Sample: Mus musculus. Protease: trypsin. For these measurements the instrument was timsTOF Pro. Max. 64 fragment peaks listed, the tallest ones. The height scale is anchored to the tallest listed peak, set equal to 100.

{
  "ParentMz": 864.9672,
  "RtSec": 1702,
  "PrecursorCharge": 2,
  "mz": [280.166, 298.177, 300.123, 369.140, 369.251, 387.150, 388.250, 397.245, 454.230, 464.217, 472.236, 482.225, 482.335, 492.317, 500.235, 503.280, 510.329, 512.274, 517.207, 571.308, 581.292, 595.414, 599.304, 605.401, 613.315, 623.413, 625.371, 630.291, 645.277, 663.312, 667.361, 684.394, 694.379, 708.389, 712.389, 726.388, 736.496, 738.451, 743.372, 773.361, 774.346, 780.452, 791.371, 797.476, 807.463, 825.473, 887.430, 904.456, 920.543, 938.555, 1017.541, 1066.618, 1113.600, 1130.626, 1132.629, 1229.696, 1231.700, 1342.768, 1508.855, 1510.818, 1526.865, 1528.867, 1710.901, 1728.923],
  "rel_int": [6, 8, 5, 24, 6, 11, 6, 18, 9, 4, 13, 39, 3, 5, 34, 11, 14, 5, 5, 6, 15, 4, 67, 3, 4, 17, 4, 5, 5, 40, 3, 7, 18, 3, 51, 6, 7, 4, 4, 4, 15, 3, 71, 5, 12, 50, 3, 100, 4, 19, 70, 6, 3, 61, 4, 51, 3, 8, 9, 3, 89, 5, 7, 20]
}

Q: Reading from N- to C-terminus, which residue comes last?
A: Residue: lysine (K).

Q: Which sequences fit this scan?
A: SDPSIVLLLQC(+57.02)DIQK, very high

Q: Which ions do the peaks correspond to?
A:
  503.280 y4
  663.312 y5 +C(+57.02)
  791.371 y6 +Q
  904.456 y7 +L
  1017.541 y8 +L
  1130.626 y9 +L
  1229.696 y10 +V
  1342.768 y11 +I
  1526.865 y13 +PS
  300.123 b3 +SDP
  387.150 b4 +S
  500.235 b5 +I
  599.304 b6 +V
  712.389 b7 +L
  825.473 b8 +L
  938.555 b9 +L
  1066.618 b10 +Q
  773.361 y6-H2O
  774.346 y6-NH3
  887.430 y7-NH3
  1113.600 y9-NH3
  1508.855 y13-H2O
  369.140 b4-H2O
  482.225 b5-H2O
  581.292 b6-H2O
  694.379 b7-H2O
  807.463 b8-H2O
  920.543 b9-H2O
  571.308 a6
  684.394 a7
  797.476 a8
  1728.923 parent
  280.166 PSI-H2O internal
  298.177 PSI internal
  397.245 PSIV internal
  510.329 PSIVL internal
  517.207 LQC(+57.02)D internal
  623.413 PSIVLL internal

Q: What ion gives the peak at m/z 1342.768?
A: At m/z 1342.768: y11, corresponding to the last 11 residues (IVLLLQCDIQK), charge 1+.